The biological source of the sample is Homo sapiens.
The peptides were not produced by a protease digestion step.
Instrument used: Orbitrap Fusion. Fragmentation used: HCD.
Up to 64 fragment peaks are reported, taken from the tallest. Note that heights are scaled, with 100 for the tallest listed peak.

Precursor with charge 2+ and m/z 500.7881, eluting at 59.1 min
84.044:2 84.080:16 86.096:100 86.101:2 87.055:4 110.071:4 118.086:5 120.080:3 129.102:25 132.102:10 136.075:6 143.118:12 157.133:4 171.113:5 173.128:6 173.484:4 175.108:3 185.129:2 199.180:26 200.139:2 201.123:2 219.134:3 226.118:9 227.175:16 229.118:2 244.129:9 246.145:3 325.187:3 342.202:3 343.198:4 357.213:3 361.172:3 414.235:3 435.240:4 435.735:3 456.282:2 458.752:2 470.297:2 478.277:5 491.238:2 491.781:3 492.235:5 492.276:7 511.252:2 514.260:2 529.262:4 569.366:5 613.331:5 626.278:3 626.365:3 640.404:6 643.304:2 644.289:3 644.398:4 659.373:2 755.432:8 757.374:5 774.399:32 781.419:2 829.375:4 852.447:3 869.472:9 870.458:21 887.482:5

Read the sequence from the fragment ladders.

A precursor at m/z 500.7881 with charge 2+ means a neutral mass of 999.562 Da.

y ladder, starting at 19.018 for water plus a proton, read from the C-terminus:
y1 132.102: +113.084 = L/I
y2 246.145: +114.043 = N
y3 361.172: +115.027 = D
y 659.373: +298.201 = a stretch of undetermined residues
y 774.399: +115.026 = D
y 887.482: +113.083 = L/I
What is left from the last y ion to MH+: 113.09 = L/I

b series from the N-terminal end, starting value H+ (1.007):
b2 227.175: +226.168 = perhaps L/I + L/I
b3 342.202: +115.027 = D
b4 470.297: +128.095 = K
b5 569.366: +99.069 = V
b6 640.404: +71.038 = A
b7 755.432: +115.028 = D
b8 869.472: +114.040 = N
From the final b ion to the whole peptide (MH+ minus water): 113.09 = L/I

The matched sequence, LLDKVADNL, has a theoretical mass of 999.560 Da. These steps cannot tell L from I.

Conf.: firm
Interpreted peaks: 84.080 K-NH3 immonium; 86.096 L/I immonium; 87.055 N immonium; 132.102 y1; 143.118 VA-CO internal; 171.113 VA internal; 199.180 a2; 227.175 b2; 229.118 y2-NH3; 244.129 DK internal; 246.145 y2; 342.202 b3; 343.198 DKV internal; 357.213 LDK internal; 361.172 y3; 414.235 DKVA internal; 435.240 b8²⁺; 435.735 y8-NH3²⁺; 456.282 LDKV internal; 470.297 b4; 491.781 prec-H2O²⁺; 492.276 prec-NH3²⁺; 569.366 b5; 640.404 b6; 659.373 y6; 755.432 b7; 757.374 y7-NH3; 774.399 y7; 852.447 b8-NH3; 869.472 b8; 870.458 y8-NH3; 887.482 y8